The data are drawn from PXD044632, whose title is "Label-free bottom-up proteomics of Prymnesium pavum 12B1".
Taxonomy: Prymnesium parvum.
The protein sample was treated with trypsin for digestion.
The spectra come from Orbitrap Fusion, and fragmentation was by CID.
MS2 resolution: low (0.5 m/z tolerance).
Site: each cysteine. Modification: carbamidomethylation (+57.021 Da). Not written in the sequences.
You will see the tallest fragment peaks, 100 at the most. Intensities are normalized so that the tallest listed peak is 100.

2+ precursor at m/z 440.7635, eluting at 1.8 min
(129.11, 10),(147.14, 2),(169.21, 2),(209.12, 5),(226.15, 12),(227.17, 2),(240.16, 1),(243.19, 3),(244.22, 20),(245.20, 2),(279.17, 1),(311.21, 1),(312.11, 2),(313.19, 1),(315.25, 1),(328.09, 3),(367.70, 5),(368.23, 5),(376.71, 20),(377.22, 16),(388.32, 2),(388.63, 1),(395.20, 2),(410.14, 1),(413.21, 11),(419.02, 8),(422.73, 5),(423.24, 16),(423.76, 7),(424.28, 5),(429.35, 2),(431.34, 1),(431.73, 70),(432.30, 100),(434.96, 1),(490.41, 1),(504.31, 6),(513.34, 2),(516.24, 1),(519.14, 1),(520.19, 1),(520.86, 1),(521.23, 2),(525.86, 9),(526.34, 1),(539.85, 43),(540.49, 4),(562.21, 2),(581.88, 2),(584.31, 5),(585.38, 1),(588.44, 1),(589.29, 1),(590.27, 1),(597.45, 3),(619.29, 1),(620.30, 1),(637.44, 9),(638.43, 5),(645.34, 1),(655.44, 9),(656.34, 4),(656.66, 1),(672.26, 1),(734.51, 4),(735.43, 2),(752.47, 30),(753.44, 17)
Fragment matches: 244.22 (y2 +PK); 584.31 (y6); 655.44 (y7 +A); 752.47 (y8 +P); 376.71 (y8++); 226.15 (b2 +KP); 368.23 (b4 +AA); 637.44 (b7 +APT); 129.11 (y1-H2O); 209.12 (b2-NH3); 431.73 (precursor-H2O++); 585.38 (y6 13C); 656.34 (y7 13C); 753.44 (y8 13C)
Possible sequences:
1. KPAAAPTPK: 0.99
Modifications: none
Calculated monoisotopic mass: 879.5178 Da
Source protein: Phospholipase B-like (AB1Y20_006111, A0AB34J2B5)
Location: 44-52
Species: Prymnesium parvum
Neutral mass: 879.512 Da
Order not fixed by the main ion series: A5-T7, P8-K9